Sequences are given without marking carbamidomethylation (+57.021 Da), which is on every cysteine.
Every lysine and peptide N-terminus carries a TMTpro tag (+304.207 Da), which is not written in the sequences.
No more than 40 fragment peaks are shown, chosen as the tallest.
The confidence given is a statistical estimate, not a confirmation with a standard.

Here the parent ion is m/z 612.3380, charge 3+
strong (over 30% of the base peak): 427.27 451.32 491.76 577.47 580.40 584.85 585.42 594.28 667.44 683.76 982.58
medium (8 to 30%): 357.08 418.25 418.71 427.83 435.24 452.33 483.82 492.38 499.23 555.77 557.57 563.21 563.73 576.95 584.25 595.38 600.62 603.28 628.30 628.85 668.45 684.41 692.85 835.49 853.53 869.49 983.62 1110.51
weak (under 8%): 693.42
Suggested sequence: YSQWLWSEK
Confidence: 99%
Mods: only the fixed ones
Formula: C75[13C]14H129N15[15N]4O22
Calculated mass: 1833.9911 Da
Intensity explained: 67%
Cleavages seen: 7 of 8
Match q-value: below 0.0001
Protein match: Aminopeptidase N (KY5_7107c, A0A291QL00)
Position in protein: 345-353
Species: Streptomyces formicae
Observed mass: 1833.992 Da
Stretches of unproven order: S2-Q3
Peak labels:
418.25  y4-H2O 2+
427.27  y4 2+
435.24  b4 2+
451.32  y1
452.33  y1 M+1
483.82  y5 2+
491.76  b5 2+
576.95  y6 2+
580.40  y2
584.85  b6 2+
628.30  b7 2+
667.44  y3
668.45  y3 M+1
684.41  y8 2+
692.85  b8 2+
835.49  y4-H2O
853.53  y4
869.49  b4
982.58  b5
983.62  b5 M+1

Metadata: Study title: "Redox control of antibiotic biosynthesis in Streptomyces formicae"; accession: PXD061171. Sample origin: Streptomyces formicae. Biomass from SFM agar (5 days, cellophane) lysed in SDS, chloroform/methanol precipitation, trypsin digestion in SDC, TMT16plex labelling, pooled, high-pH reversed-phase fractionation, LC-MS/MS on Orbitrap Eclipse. Experimental condition: material: whole-cell biomass; medium: SFM agar; time: 5 days growth. The proteins underwent trypsin digestion. Acquired on Orbitrap Eclipse with CID. Expect fragment mass errors of up to 0.5 m/z.